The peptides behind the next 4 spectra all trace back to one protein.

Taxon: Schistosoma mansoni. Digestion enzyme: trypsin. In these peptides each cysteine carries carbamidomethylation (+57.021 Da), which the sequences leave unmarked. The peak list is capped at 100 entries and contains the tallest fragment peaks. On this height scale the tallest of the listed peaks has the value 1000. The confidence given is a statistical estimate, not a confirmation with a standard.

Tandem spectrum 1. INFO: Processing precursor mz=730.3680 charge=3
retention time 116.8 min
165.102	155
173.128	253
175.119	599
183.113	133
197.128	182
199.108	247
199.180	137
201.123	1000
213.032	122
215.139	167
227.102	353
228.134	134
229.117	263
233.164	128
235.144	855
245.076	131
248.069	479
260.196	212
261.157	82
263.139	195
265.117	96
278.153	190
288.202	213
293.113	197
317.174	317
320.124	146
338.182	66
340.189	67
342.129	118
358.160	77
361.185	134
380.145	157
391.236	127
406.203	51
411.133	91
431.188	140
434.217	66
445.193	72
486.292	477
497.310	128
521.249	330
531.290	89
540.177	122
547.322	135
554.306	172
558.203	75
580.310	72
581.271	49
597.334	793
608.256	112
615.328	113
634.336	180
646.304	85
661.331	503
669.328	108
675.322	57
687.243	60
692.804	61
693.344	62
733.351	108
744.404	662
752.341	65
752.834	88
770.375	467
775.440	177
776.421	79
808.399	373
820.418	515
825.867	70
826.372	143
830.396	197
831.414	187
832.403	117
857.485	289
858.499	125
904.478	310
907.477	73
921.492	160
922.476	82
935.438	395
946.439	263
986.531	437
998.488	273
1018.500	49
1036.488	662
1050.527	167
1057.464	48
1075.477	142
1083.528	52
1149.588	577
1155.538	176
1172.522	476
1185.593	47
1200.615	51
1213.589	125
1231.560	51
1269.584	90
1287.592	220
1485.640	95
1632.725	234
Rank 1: KYGVVLDEIPEDTDEPELK
Assignment confidence: very high, 99%
Explained peaks:
* 260.20 = y2
* 486.29 = y4
* 547.32 = b5
* 597.33 = y5-18
* 615.33 = y5
* 775.44 = b7
* 831.41 = y7
* 904.48 = b8
* 946.44 = y8
* 1057.46 = y9-18
* 1075.48 = y9
* 1172.52 = y10
Probable co-eluting peptide: SCYELFPM(ox)ELR [z=2] - y1 175.12, b2 248.07, y2 288.20, b3 411.13, b4 540.18, y5 661.33, y6 808.40, y8 1050.53, y9 1213.59

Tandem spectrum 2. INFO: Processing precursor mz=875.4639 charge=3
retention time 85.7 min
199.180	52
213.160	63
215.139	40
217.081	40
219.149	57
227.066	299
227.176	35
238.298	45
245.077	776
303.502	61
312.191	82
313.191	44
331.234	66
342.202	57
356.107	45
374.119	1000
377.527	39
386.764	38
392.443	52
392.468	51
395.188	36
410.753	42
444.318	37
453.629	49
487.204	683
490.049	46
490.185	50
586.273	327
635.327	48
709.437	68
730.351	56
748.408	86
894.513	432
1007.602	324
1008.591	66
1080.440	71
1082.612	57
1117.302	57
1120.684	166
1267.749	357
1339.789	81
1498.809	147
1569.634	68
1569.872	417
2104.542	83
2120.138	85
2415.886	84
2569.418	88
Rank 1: (ac)-SDELVLLDAQCAFILGQHQLALK
Assignment confidence: very high, 99%
Explained peaks:
* 199.18 = int LL-28
* 213.16 = int LV
* 217.08 = a2
* 227.07 = b2-18
* 227.18 = int LL
* 245.08 = b2
* 331.23 = y3
* 342.20 = int ELV
* 356.11 = b3-18
* 374.12 = b3
* 444.32 = y4
* 487.20 = b4
* 586.27 = b5
* 709.44 = y6
* 894.51 = y8
* 1007.60 = y9
* 1120.68 = y10
* 1267.75 = y11
* 1498.81 = y13

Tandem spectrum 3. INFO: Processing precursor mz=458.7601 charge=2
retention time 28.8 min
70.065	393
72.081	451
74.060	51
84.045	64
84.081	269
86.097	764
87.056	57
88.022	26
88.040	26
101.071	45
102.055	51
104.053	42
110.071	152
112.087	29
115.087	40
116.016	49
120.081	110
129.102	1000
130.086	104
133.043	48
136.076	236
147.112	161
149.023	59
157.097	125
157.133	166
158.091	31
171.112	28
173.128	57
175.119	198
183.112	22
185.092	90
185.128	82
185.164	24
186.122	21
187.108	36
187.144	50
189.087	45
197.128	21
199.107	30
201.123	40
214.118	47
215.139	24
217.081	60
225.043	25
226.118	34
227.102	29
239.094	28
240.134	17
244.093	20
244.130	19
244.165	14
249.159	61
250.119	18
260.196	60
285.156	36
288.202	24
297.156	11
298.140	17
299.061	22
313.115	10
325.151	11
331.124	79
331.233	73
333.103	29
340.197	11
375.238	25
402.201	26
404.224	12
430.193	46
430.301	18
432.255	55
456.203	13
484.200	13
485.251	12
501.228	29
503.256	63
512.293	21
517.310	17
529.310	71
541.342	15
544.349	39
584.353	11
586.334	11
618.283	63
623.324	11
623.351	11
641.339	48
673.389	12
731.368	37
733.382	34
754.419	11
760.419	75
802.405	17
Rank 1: GVSENVALK
Assignment confidence: very high, 99%
Explained peaks:
* 72.08 = immonium V
* 84.05 = immonium E-18
* 84.08 = immonium K-17
* 86.10 = immonium L/I
* 87.06 = immonium N
* 102.06 = immonium E
* 129.10 = a2
* 130.09 = y1-17
* 147.11 = y1
* 157.10 = b2
* 157.13 = int AL-28
* 171.11 = int VA
* 185.13 = int AL
* 186.12 = int NV-28
* 187.11 = int VS
* 189.09 = int SE-28
* 214.12 = int NV
* 217.08 = int SE
* 226.12 = b3-18
* 244.09 = int EN
* 244.13 = b3
* 260.20 = y2
* 285.16 = int NVA
* 313.12 = int SEN-18
* 331.12 = int SEN
* 331.23 = y3
* 430.19 = int VSEN
* 430.30 = y4
* 544.35 = y5
* 673.39 = y6
* 760.42 = y7

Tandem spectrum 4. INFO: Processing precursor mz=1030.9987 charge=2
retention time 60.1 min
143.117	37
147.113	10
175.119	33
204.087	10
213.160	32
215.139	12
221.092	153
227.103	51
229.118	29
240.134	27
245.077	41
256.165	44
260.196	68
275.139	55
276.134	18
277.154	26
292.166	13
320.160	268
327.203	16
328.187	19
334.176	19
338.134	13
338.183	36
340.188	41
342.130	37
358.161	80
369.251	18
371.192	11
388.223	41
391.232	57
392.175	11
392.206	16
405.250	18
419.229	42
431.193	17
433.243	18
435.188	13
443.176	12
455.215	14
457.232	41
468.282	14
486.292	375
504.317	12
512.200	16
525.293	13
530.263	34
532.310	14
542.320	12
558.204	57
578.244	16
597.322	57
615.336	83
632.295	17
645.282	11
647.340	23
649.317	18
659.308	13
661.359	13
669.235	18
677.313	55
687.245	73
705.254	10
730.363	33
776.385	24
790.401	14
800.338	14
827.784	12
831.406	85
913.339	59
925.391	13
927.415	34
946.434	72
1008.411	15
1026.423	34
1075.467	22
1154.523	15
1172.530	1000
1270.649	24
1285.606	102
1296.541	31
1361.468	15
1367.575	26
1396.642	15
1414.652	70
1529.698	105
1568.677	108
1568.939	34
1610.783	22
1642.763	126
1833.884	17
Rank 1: YGVVLDEIPEDTDEPELK
Assignment confidence: very high, 99%
Explained peaks:
* 147.11 = y1
* 213.16 = int VL
* 221.09 = b2
* 227.10 = int PE
* 229.12 = int LD
* 245.08 = int DE
* 256.17 = int GVV
* 260.20 = y2
* 292.17 = a3
* 320.16 = b3
* 328.19 = int VLD
* 340.19 = int EIP
* 342.13 = int PED
* 358.16 = int LDE
* 369.25 = int GVVL
* 391.23 = a4
* 419.23 = b4
* 443.18 = int PEDT
* 455.22 = int DEIP
* 457.23 = int VLDE
* 468.28 = y4-18
* 486.29 = y4
* 504.32 = a5
* 532.31 = b5
* 558.20 = int PEDTD
* 597.32 = y5-18
* 615.34 = y5
* 647.34 = b6
* 687.25 = int PEDTDE
* 730.36 = y6
* 776.39 = b7
* 831.41 = y7
* 946.43 = y8
* 1075.47 = y9
* 1154.52 = y10-18
* 1172.53 = y10
* 1285.61 = y11
* 1396.64 = y12-18
* 1414.65 = y12
* 1529.70 = y13
* 1642.76 = y14

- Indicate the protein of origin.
  Coatomer subunit epsilon (G4VG55).

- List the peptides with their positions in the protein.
  SDELVLLDAQCAFILGQHQLALK (2-24), KYGVVLDEIPEDTDEPELK (53-71), YGVVLDEIPEDTDEPELK (54-71), GVSENVALK (83-91).

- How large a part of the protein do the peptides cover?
  They account for 51 of the protein's 298 residues (17%).